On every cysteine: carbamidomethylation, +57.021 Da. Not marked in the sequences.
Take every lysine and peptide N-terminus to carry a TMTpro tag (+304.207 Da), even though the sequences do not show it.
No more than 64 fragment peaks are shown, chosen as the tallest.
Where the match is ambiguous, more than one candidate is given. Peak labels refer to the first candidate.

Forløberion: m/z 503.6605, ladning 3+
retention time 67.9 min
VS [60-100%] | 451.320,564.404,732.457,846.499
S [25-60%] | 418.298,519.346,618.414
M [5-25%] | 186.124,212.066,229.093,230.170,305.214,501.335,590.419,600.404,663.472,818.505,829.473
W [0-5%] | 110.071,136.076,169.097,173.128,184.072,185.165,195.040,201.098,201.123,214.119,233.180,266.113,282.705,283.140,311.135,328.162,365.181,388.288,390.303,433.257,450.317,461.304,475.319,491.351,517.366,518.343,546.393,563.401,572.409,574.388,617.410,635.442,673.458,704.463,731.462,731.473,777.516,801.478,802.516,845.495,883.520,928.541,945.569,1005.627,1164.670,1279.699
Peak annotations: 451.320 = y1+; 564.404 = y2+; 282.705 = y2++; 663.472 = y3+; 777.516 = y4+; 418.298 = b1+; 519.346 = b2+; 618.414 = b3+; 732.457 = b4+; 846.499 = b5+; 945.569 = b6+; 546.393 = y2-H2O+; 501.335 = b2-H2O+; 600.404 = b3-H2O+; 829.473 = b5-NH3+; 928.541 = b6-NH3+; 390.303 = a1+; 491.351 = a2+; 590.419 = a3+; 704.463 = a4+; 818.505 = a5+; 173.128 = internal TV-CO; 186.124 = internal VN-CO; 201.098 = internal NN-CO; 201.123 = internal TV; 214.119 = internal VN; 229.093 = internal NN; 328.162 = internal VNN; 305.214 = cleaved tag
Possible peptides:
#1 LTVNNVLK (0.99)
Formula: C56[13C]14H123N13[15N]4O18 | Explained intensity: 85% | Cleavages seen: 7 of 7 | Source protein: Transferrin receptor protein 1 (Tfrc, Q99376) | Residues: 376-383 | Protein's organism: Rattus norvegicus | Observed mass: 1507.960 Da | Stretches of unproven order: none

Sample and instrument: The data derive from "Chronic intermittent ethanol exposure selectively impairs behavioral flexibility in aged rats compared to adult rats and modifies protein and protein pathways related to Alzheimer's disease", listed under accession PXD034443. Origin (species): Rattus norvegicus. Experimental condition: material: hippocampus; time: young adult (8 weeks old at start); tmt mix: ethanol gavage and water gavage rats; fraction: 18. Digestion protease: trypsin. Acquired on Q Exactive HF.